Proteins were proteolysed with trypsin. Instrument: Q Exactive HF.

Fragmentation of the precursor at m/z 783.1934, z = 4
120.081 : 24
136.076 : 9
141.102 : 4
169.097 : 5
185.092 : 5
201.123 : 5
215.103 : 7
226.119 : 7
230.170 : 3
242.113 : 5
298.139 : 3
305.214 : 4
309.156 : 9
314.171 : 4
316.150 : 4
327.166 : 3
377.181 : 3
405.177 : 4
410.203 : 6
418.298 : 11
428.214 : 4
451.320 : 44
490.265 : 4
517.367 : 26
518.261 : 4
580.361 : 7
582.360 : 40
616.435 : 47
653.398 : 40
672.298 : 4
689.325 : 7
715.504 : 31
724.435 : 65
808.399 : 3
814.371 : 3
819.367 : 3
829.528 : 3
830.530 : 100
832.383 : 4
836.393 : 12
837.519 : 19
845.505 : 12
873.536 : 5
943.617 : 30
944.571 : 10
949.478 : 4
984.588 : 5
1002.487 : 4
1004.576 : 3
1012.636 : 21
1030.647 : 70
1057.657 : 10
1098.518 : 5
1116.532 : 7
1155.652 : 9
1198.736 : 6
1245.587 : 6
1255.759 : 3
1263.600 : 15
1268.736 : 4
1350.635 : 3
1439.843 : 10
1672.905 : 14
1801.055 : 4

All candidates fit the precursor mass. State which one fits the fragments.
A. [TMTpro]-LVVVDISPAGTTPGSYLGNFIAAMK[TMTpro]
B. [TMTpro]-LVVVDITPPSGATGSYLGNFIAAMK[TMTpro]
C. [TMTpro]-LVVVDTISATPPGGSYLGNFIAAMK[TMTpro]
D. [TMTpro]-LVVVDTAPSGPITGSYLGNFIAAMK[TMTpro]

Best fit: A
A count of matched b and y ions gives 18 for A, 14 for B, 13 for C and 13 for D.

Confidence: very strong, 99%
Matched peaks: 830.530 [b5+] | 1030.647 [b7+] | 724.435 [y4+] | 616.435 [b3+] | 451.320 [y1+] | 653.398 [y3+] | 582.360 [y2+] | 715.504 [b4+] | 943.617 [b6+] | 517.367 [b2+] | 120.081 [immonium F] | 1012.636 [b7-H2O+] | 837.519 [y5+] | 1672.905 [y13+] | 418.298 [b1+] | 1439.843 [b12-H2O+] | 136.076 [immonium Y] | 1155.652 [y8+] | 226.119 [int(PAG)] | 215.103 [int(VD)] | 1198.736 [b9+] | 169.097 [int(PA)] | 984.588 [y6+] | 185.092 [int(SP)] | 242.113 [int(PGS)] | 201.123 [int(IS)] | 518.261 [int(PGSYL)] | 314.171 [int(VVD)] | 405.177 [int(PGSY)] | 305.214 [whole tag] | 141.102 [int(PA-CO)] | 316.150 [int(DIS)] | 428.214 [int(PAGTT)] | 1268.736 [y9+] | 298.139 [int(DIS-H2O)] | 1255.759 [b10+] | 327.166 [int(PAGT)]